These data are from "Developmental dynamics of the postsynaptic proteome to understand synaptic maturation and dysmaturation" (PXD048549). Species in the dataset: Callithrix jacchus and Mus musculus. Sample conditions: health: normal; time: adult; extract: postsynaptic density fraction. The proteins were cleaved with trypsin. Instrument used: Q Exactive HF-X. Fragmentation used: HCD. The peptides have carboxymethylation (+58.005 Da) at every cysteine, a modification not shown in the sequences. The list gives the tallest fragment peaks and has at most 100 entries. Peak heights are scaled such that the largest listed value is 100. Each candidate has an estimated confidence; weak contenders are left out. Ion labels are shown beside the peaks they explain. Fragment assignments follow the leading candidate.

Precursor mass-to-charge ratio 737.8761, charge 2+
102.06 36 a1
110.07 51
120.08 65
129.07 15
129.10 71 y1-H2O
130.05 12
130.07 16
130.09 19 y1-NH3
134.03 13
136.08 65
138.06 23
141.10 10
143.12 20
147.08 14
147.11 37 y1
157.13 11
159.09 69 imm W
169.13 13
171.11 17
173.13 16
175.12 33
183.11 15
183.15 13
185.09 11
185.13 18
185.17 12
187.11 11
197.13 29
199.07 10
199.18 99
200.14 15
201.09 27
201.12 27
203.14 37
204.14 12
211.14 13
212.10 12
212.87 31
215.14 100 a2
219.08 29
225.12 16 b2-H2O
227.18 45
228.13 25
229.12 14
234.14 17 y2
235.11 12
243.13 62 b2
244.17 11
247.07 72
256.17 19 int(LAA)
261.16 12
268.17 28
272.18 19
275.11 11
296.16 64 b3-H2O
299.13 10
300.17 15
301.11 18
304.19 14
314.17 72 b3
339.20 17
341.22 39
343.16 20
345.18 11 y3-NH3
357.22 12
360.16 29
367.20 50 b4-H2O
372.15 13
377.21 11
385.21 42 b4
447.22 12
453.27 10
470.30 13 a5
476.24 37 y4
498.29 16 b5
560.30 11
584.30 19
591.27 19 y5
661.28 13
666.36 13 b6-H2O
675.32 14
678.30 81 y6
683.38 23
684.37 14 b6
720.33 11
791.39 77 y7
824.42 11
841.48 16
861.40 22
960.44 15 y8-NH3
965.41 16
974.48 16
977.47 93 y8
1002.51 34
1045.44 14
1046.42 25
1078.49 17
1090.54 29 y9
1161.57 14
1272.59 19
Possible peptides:
  ELAALWLSDNQSK (prob. 0.90)
Error: -5.9 ppm; Backbone bonds with an ion: 10 of 12; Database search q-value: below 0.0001
Probably mixed in: DGQAMLWDLNEGK (2+, m/z 738.84): b3 301.11, b4 372.15, y4 447.22, y5 560.30, y7 861.40